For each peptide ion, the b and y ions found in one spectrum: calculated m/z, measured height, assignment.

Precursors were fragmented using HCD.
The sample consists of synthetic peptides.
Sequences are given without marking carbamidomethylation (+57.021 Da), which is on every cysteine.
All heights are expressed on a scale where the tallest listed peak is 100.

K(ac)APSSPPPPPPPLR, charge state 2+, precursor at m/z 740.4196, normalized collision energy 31
242.150: 29 b2
339.203: 8 b3
387.237: 32 y7++
435.763: 36 y8++
482.309: 4 y4
484.290: 100 y9++
513.267: 5 b5
527.806: 5 y10++
579.361: 10 y5
610.320: 2 b6
619.848: 16 y12++
655.367: 2 y13++
676.414: 16 y6
773.467: 47 y7
870.520: 52 y8
967.572: 100 y9
1054.604: 16 y10
1141.636: 7 y11
1238.689: 43 y12
1309.726: 1 y13

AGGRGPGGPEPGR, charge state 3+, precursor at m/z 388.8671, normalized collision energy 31
129.066: 5 b2
165.100: 8 y3++
175.119: 24 y1
232.140: 5 y2
277.146: 4 b7++
278.148: 13 y5++
305.656: 5 b8++
329.193: 100 y3
342.188: 3 b4
354.183: 8 b9++
399.210: 7 b5
458.236: 16 y4
518.768: 18 y11++
547.279: 77 y12++
553.284: 14 b7
555.289: 14 y5
610.306: 55 b8
612.310: 7 y6
669.331: 9 y7
766.384: 5 y8
823.406: 6 y9

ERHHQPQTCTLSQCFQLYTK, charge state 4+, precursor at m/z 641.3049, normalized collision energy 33
147.113: 41 y1
248.160: 32 y2
286.151: 6 b2
305.151: 5 b7+++
344.667: 10 b5++
411.224: 48 y3
423.210: 8 b3
457.223: 27 b7++
507.747: 24 b8++
524.308: 37 y4
544.266: 7 y8++
560.269: 48 b4
587.762: 32 b9++
588.595: 6 b14+++
638.286: 52 b10++
652.366: 28 y5
688.327: 100 b5
694.828: 30 b11++
738.344: 22 b12++
799.435: 72 y6
802.373: 20 b13++
825.387: 10 y13++
913.439: 19 b7
959.466: 56 y7
1070.501: 7 y17++
1174.556: 22 y9

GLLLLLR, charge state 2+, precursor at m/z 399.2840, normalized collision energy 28
171.113: 29 b2
175.119: 14 y1
284.197: 27 b3
288.203: 15 y2
314.231: 4 y5++
397.281: 1 b4
401.287: 67 y3
514.371: 100 y4
627.455: 99 y5

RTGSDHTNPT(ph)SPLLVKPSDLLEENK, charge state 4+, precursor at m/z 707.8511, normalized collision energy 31
147.113: 11 y1
261.156: 21 y2
327.651: 12 b6++
378.175: 16 b7++
390.198: 7 y3
435.197: 45 b8++
483.723: 6 b9++
517.237: 20 b5
519.241: 8 y4
522.764: 31 y9++
586.812: 17 y10++
632.325: 10 y5
636.346: 4 y11++
654.006: 7 y17+++
654.295: 13 b6
722.814: 33 b13++
745.409: 9 y6
755.343: 4 b7
771.389: 10 y20+++
779.357: 23 b14++
797.956: 9 y14++
813.735: 3 b22+++
828.891: 11 b15++
841.472: 6 y15++
860.436: 9 y7
869.386: 37 b8
947.468: 15 y8
980.506: 4 y17++
1044.521: 100 y9
1172.616: 13 y10
1271.684: 4 y11

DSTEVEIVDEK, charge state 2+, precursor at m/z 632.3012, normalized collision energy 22
147.113: 5 y1
203.066: 18 b2
276.155: 13 y2
304.114: 8 b3
391.182: 38 y3
433.157: 33 b4
480.748: 3 y8++
490.251: 31 y4
531.272: 58 y9++
532.225: 28 b5
574.788: 4 y10++
603.335: 33 y5
661.268: 16 b6
732.377: 99 y6
774.352: 13 b7
831.446: 100 y7
873.420: 13 b8
960.488: 52 y8
988.447: 2 b9
1061.536: 30 y9
1117.490: 1 b10

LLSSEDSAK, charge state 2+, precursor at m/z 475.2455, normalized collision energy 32
147.113: 14 y1
218.150: 5 y2
227.175: 17 b2
305.182: 13 y3
420.209: 10 y4
549.251: 6 y5
636.284: 13 y6
723.316: 100 y7
836.400: 19 y8

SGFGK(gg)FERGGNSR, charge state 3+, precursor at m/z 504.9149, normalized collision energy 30
145.061: 6 b2
292.129: 2 b3
323.673: 4 y6++
388.194: 4 y7++
461.728: 17 y8++
490.237: 3 y5
582.797: 23 y9++
591.289: 1 b5
611.308: 100 y10++
684.842: 36 y11++
713.353: 16 y12++

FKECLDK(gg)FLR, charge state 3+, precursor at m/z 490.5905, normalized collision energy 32
175.119: 39 y1
218.139: 2 y3++
276.171: 19 b2
283.126: 2 b4++
288.203: 44 y2
339.208: 7 y4++
396.722: 4 y5++
397.181: 2 b6++
405.213: 11 b3
435.271: 100 y3
518.250: 1 b7++
533.279: 6 y7++
565.244: 13 b4
597.800: 3 y8++
661.848: 32 y9++
677.409: 28 y4
792.436: 35 y5
793.355: 6 b6
905.520: 11 y6
1035.493: 2 b7
1065.551: 5 y7
1194.594: 3 y8

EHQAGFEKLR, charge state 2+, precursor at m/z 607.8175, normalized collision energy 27
175.119: 16 y1
267.109: 90 b2
288.203: 5 y2
395.167: 38 b3
416.298: 12 y3
466.204: 14 b4
474.767: 8 y8++
543.296: 66 y9++
545.341: 9 y4
692.409: 9 y5
749.430: 52 y6
799.337: 4 b7
820.468: 74 y7
948.526: 100 y8
1040.516: 3 b9